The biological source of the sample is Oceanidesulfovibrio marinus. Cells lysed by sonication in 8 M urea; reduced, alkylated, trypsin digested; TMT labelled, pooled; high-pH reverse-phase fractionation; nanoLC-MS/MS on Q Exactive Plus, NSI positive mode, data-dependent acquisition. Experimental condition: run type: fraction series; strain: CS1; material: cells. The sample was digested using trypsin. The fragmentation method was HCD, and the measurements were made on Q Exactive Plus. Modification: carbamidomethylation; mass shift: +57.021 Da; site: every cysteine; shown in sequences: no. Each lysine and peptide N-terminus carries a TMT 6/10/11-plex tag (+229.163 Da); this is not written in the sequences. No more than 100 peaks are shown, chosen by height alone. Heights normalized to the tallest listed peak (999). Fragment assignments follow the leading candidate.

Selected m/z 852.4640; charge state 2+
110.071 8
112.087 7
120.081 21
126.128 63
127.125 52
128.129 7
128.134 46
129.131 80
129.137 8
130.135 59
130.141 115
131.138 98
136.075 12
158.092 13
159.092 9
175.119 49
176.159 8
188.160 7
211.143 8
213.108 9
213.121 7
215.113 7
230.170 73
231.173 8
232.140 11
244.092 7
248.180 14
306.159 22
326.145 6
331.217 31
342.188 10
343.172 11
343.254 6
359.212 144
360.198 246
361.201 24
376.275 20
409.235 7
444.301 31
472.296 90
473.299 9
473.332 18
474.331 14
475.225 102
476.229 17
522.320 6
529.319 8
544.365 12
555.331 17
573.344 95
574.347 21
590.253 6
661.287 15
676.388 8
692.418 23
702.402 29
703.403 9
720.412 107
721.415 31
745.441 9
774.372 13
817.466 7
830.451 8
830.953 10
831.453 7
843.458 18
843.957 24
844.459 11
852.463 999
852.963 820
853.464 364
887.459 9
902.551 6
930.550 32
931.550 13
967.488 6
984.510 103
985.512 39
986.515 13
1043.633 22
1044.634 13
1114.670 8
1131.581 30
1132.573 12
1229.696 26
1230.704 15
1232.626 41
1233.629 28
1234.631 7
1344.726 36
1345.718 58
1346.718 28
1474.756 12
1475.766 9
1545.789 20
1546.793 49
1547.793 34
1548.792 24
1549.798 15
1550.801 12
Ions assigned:
175.119  y(1) +R
232.140  y(2) +G
360.198  y(3) +Q
475.225  y(4) +D
590.253  y(5) +D
661.287  y(6) +A
774.372  y(7) +I
887.459  y(8) +I
984.510  y(9) +P
1131.581  y(10) +F
1232.626  y(11) +T
1345.718  y(12) +I
359.212  b(1) +E
472.296  b(2) +I
573.344  b(3) +T
720.412  b(4) +F
817.466  b(5) +P
930.550  b(6) +I
1043.633  b(7) +I
1114.670  b(8) +A
1229.696  b(9) +D
1344.726  b(10) +D
158.092  y(1)-NH3
215.113  y(2)-NH3
342.188  y(3)-H2O
343.172  y(3)-NH3
967.488  y(9)-NH3
555.331  b(3)-H2O
702.402  b(4)-H2O
331.217  a(1)
444.301  a(2)
692.418  a(4)
902.551  a(6)
843.458  parent-H2O 2+
852.463  parent 2+
211.143  PI internal
244.092  DQ internal
112.087  imm R-NH3
120.081  imm F
230.170  tag ion
126.128  tag reporter
127.125  tag reporter
128.129  tag reporter
128.134  tag reporter
129.131  tag reporter
129.137  tag reporter
130.135  tag reporter
130.141  tag reporter
131.138  tag reporter
231.173  tag ion isotope
361.201  y(3) isotope
473.299  b(2) isotope
476.229  y(4) isotope
574.347  b(3) isotope
703.403  b(4)-H2O isotope
721.415  b(4) isotope
843.957  parent-H2O 2+ isotope
844.459  parent-H2O 2+ 2nd isotope
852.963  parent 2+ isotope
853.464  parent 2+ 2nd isotope
931.550  b(6) isotope
985.512  y(9) isotope
986.515  y(9) 2nd isotope
1044.634  b(7) isotope
1230.704  b(9) isotope
1233.629  y(11) isotope
1234.631  y(11) 2nd isotope
1346.718  y(12) isotope
Sequence: EITFPIIADDQGR - 99%
PTMs: only the fixed ones
Calculated mass: 1702.9093 Da
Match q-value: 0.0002
From protein: Peroxiredoxin (DQK91_00535, A0A6P1ZPG7)
Protein positions: 95-107
Protein's organism: Oceanidesulfovibrio marinus
Order not shown by the fragments: none